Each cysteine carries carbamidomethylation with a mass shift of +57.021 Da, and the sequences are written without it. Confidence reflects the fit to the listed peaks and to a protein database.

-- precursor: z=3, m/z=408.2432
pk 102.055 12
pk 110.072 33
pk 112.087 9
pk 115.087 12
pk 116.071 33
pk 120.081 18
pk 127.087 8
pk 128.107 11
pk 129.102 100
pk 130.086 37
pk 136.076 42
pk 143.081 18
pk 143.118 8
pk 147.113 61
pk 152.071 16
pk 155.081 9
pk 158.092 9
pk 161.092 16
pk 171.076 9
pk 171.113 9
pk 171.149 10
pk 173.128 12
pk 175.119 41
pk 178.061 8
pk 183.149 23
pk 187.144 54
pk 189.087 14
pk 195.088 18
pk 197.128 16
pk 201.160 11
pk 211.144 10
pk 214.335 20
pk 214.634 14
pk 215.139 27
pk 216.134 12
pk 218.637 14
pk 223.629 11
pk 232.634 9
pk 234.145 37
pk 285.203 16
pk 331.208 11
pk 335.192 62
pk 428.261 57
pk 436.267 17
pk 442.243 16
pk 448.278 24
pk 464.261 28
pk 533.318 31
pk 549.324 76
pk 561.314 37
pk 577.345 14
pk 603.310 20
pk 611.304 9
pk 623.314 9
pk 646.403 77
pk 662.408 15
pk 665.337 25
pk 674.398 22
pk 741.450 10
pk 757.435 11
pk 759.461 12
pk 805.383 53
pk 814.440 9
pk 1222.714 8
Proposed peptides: unidentified

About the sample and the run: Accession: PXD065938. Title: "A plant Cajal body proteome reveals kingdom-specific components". Biological source: Nicotiana benthamiana. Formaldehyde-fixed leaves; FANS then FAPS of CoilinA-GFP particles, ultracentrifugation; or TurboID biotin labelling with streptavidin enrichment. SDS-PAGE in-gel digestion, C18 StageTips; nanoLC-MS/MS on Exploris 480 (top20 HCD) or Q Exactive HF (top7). Sample conditions: material: leaf; extract: streptavidin-enriched biotinylated proteins; treatment: biotin labelling; method: Q Exactive HF, top7; pooled peak list. Enzymatic digestion was performed using trypsin. Processing: isotope clusters collapsed and converted to charge 1; other peaks left as measured.